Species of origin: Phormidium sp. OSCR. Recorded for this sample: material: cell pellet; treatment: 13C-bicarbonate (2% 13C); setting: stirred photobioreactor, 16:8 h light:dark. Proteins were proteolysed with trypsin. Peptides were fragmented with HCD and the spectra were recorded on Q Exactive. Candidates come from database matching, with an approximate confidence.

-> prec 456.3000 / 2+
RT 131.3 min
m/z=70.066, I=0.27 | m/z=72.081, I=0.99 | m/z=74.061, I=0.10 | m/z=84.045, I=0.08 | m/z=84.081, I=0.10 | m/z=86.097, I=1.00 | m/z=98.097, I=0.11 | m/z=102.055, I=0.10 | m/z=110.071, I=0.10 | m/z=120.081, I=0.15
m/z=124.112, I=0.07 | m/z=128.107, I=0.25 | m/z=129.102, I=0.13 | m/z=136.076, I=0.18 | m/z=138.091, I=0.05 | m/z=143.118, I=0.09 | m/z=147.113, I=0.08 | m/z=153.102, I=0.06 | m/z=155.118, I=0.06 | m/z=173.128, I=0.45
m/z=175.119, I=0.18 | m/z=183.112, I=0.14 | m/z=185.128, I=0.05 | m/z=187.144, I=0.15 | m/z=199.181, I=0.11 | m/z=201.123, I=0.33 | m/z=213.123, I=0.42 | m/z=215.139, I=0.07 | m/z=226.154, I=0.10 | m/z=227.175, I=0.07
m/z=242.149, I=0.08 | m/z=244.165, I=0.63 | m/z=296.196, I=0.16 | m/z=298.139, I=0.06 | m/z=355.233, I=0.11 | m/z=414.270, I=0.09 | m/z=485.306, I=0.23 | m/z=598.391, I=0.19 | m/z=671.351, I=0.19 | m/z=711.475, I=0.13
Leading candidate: VTLLAGLPK
Confidence: secure, 99%
Runners-up: none
Bonds covered: 6 of 8
Residues the ladder does not order: V1-T2, G6-L7
Fragment matches: {"P immonium": 70.066, "V immonium": 72.081, "T immonium": 74.061, "K-NH3 immonium": 84.081, "L/I immonium": 86.097, "y1-H2O": 129.102, "y1": 147.113, "a2": 173.128, "b2-H2O": 183.112, "internal LA": 185.128, "internal TL-CO": 187.144, "internal LL-CO": 199.181, "b2": 201.123, "internal TL": 215.139, "y2-H2O": 226.154, "internal LL": 227.175, "internal LAG": 242.149, "y2": 244.165, "b3-H2O": 296.196, "internal LLAG": 355.233, "y4": 414.270, "y5": 485.306, "y6": 598.391, "y7": 711.475}